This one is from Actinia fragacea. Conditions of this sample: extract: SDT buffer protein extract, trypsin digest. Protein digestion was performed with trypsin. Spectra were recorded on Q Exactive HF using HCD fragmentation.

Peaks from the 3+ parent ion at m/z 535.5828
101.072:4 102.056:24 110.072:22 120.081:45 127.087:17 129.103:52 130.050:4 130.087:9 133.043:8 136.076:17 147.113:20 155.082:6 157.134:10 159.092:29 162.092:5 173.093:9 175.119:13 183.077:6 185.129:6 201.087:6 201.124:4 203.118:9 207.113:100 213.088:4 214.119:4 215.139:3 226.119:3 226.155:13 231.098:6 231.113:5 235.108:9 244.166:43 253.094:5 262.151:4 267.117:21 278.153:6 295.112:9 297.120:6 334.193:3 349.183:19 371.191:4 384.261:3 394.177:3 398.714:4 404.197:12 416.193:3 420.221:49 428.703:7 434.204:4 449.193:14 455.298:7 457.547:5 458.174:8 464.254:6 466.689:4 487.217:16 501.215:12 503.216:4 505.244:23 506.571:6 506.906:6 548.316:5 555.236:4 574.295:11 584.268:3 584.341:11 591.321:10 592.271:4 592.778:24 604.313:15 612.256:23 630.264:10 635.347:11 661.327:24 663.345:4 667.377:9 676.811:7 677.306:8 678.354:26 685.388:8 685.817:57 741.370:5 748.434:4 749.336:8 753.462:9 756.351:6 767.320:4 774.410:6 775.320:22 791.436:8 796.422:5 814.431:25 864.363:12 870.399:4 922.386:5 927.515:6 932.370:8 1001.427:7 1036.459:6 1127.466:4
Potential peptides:
- SFWGRDDHVTC(cam)PK [near certain]
PTMs: carbamidomethylation on C11
Formula: C70H101N21O21S
Theoretical neutral mass: 1603.7202 Da
Intensity explained: 47%
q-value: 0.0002
Protein: Cuticle collagen 1-like (LOC116299669, A0A6P8IDG1)
Residues: 187-199
Measured neutral mass: 1603.727 Da
Fragment matches:
147.113  y1
244.166  y2
404.197  y3
505.244  y4
604.313  y5
741.370  y6
371.191  y6^2
428.703  y7^2
592.778  y10^2
685.817  y11^2
457.547  y11^3
506.571  y12^3
235.108  b2
749.336  b6
864.363  b7
1001.427  b8
501.215  b8^2
129.103  y1-H2O
130.087  y1-NH3
226.155  y2-H2O
584.268  y10-NH3^2
676.811  y11-H2O^2
677.306  y11-NH3^2
592.271  b10-H2O^2
207.113  a2
110.072  Imm-H
120.081  Imm-F
133.043  Imm-C(cam)
159.092  Imm-W
506.906  y12^3+i